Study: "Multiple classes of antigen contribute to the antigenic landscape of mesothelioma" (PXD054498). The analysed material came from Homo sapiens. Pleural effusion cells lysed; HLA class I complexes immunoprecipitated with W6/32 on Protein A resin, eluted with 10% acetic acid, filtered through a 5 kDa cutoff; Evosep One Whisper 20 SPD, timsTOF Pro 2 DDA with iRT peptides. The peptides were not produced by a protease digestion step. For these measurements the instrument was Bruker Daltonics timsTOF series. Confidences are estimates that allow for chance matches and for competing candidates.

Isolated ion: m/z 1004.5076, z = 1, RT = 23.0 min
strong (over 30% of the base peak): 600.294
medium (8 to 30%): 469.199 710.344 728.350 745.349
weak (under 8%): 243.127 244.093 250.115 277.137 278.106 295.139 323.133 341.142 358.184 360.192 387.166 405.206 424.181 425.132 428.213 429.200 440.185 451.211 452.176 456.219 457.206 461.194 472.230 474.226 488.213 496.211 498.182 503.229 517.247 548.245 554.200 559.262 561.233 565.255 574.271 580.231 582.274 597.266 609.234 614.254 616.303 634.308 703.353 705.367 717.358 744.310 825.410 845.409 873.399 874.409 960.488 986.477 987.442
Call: YLQPGGEQL - confident
Mods: none
Theoretical neutral mass: 1003.4975 Da
Mass error: +2.9 ppm
Explained intensity: 67%
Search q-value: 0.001
Protein match: Spermatogenesis-associated protein 13 (SPATA13, Q96N96)
Location: 130-138
Labelled peaks: 600.294 -> y6+, 728.350 -> y7+, 405.206 -> b3+, 616.303 -> b6+, 745.349 -> b7+, 873.399 -> b8+, 428.213 -> y4-H2O+, 429.200 -> y4-NH3+, 582.274 -> y6-H2O+, 710.344 -> y7-H2O+, 717.358 -> a7+, 845.409 -> a8+, 986.477 -> parent-H2O+, 244.093 -> int GGE, 341.142 -> int PGGE, 469.199 -> int PGGEQ